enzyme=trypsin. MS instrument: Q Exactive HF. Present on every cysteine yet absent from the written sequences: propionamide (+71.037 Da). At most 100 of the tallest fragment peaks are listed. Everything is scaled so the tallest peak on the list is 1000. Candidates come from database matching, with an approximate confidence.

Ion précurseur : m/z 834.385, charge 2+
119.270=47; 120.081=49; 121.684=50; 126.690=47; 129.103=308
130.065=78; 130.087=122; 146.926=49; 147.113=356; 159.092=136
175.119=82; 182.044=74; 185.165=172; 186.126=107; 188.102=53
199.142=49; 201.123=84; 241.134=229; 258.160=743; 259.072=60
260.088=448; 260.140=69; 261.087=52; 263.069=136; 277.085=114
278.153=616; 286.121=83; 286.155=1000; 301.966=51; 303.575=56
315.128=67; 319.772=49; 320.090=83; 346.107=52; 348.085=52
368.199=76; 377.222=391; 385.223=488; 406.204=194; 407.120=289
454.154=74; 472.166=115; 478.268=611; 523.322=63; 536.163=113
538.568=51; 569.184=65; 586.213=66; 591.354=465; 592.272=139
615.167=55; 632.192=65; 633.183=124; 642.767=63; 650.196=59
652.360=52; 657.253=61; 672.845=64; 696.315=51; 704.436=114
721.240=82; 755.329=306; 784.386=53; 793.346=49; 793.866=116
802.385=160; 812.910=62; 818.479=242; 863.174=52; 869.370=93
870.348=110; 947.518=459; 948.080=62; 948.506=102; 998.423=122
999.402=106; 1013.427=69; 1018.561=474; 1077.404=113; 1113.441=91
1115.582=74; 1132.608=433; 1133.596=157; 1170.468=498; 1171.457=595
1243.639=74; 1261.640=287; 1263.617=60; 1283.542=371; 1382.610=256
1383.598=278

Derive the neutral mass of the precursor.
The neutral mass is 1666.755 Da, from (m/z − 1.00728) × 2.

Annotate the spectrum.
129.103: y1-H2O
130.087: y1-NH3
147.113: y1
260.088: b3
260.140: y2-H2O
278.153: y2
315.128: int. ENA
320.090: int. GDM[Oxidation]
377.222: y3
407.120: b4
472.166: b5-CH4SO
478.268: y4
536.163: b5
586.213: b6-CH4SO
591.354: y5
632.192: b6-H2O
633.183: b6-NH3
650.196: b6
704.436: y6
721.240: b7
802.385: p-CH4SO++
818.479: y7
947.518: y8
1018.561: y9
1077.404: b10
1115.582: y10-NH3
1132.608: y10
1243.639: y11-H2O
1261.640: y11

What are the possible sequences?
SGDM[Oxidation]ENAENILTVMK, 99%
Further peaks fit a co-eluting peptide: WVVIGDENYGEGSSR, 2+, precursor 834.39. Ions: y1 175.119, b2 286.155, b3 385.223, y4 406.204, y7 755.329, y8 869.370, y10 1113.441, y11 1170.468, y12 1283.542, y13 1382.610